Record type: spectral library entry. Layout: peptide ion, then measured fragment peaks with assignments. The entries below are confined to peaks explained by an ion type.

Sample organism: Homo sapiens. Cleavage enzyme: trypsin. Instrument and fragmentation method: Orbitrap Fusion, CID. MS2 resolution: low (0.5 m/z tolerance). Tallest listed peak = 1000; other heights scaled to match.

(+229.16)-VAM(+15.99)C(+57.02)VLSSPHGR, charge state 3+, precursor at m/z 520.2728
(232.15,91) y2
(369.20,77) y3
(377.50,262) y7 2+
(403.92,857) b5 2+
(460.21,272) b6 2+
(466.28,623) y4
(467.28,188) y4 isotope
(503.83,427) b7 2+
(514.49,308) precursor-H2O 3+
(547.29,222) b3 or b8 2+
(553.30,293) y5
(554.24,96) y5 isotope
(616.26,268) y11 2+
(640.23,1000) y6
(664.55,220) b10 2+
(707.27,354) b4
(708.27,143) b4 isotope
(753.28,854) y7
(754.43,507) y7 isotope
(806.25,407) b5
(807.32,202) b5 isotope
Match confidence: 0.99

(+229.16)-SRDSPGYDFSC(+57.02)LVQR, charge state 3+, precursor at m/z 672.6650
(294.77,199) b3 2+
(496.73,92) b7 2+
(515.34,63) y4
(554.53,1000) b8 2+
(560.38,69) a3
(588.23,66) b3
(627.96,187) b9 2+
(658.31,226) b4-NH3 or y5-NH3
(662.55,159) b10-H2O 2+ or y11-H2O 2+
(706.02,89) y12-H2O 2+
(751.69,199) b11 2+
(762.35,184) y6
(763.39,72) y6 isotope
(808.12,241) b12 2+
(857.56,175) b13 2+
Match confidence: 0.99

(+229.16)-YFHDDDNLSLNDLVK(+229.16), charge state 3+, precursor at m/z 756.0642
(376.36,455) y1
(377.32,66) y1 isotope
(475.44,396) y2
(476.61,150) y2 isotope
(588.49,180) y3
(589.43,84) y3 isotope
(625.58,603) b8 2+ or y14 3+
(660.14,645) b9-H2O 2+
(669.11,308) b9 2+
(703.36,215) y4
(704.48,83) y4 isotope
(782.63,323) b11 2+
(817.37,298) y5
(818.43,125) y5 isotope
(840.18,1000) b12 2+
(896.91,514) b13 2+
(945.99,393) b14 2+
Match confidence: 0.99

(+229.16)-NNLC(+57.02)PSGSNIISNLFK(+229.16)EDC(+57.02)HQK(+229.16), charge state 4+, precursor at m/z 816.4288
(376.33,69) y1
(401.47,105) y4 2+
(458.42,106) b2 or b6 2+
(504.32,82) y2
(571.35,151) b3
(622.29,110) y11 3+
(644.15,419) b10 2+
(659.90,146) y12 3+
(702.02,97) y7 2+
(731.38,647) b4
(732.50,135) b4 isotope
(783.76,105) y16 3+
(801.31,110) y4 or b13 2+
(832.19,102) y9 2+
(844.94,183) y18 3+
(889.17,255) y10 2+
(932.84,1000) y11 2+
(963.36,127) b21 3+
(988.70,396) y12 2+
(1045.71,161) y13 2+ or y6
(1102.74,110) y14 2+
(1218.25,41) y17 2+
(1231.94,286) b18 2+
Match confidence: 0.99